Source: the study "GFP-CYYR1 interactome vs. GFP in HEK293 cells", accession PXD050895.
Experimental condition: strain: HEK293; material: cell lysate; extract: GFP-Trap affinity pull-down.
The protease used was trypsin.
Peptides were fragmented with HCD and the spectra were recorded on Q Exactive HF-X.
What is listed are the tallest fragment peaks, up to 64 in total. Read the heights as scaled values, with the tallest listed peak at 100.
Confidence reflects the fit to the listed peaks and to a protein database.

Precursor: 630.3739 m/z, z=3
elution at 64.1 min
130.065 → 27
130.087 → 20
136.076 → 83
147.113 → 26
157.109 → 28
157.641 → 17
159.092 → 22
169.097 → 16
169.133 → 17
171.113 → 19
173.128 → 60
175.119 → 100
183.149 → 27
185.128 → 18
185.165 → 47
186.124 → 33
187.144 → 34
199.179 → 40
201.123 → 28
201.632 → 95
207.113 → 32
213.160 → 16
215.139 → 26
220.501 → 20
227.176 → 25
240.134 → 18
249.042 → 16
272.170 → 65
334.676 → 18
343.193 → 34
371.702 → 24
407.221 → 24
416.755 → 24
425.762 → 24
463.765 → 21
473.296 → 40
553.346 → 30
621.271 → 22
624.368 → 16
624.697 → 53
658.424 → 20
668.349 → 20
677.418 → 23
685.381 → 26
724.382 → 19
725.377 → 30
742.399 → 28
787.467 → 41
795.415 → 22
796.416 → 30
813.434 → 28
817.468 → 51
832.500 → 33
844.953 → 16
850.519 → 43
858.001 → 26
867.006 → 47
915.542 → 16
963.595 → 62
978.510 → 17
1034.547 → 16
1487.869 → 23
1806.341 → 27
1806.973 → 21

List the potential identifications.
1) RVPLSPLSLLAGPADARR | 0.99

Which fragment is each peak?
y1 at 175.119 | y3²⁺ at 201.632 | b9 at 963.595 | internal LS-CO at 173.128 | prec-NH3³⁺ at 624.697 | y16²⁺ at 817.468 | y17²⁺ at 867.006 | b8 at 850.519 | b9-H2O²⁺ at 473.296 | internal LL-CO at 199.179 | y6²⁺ at 343.193 | b8-H2O at 832.500 | y7-NH3 at 725.377 | y8-NH3 at 796.416 | b5 at 553.346 | internal LS at 201.123 | y7 at 742.399 | y8 at 813.434 | y1-H2O at 157.109 | b17²⁺ at 858.001 | y6 at 685.381 | internal LL at 227.176 | y8²⁺ at 407.221 | b8²⁺ at 425.762 | y7²⁺ at 371.702 | b8-H2O²⁺ at 416.755 | b15 at 1487.869 | y8-H2O at 795.415 | y9²⁺ at 463.765 | y6-NH3 at 668.349 | y7-H2O at 724.382 | internal LA at 185.128 | y6-NH3²⁺ at 334.676 | internal PA at 169.097 | prec-H2O³⁺ at 624.368

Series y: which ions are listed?
y1, y3, y6, y7, y8, y9, y16 and y17.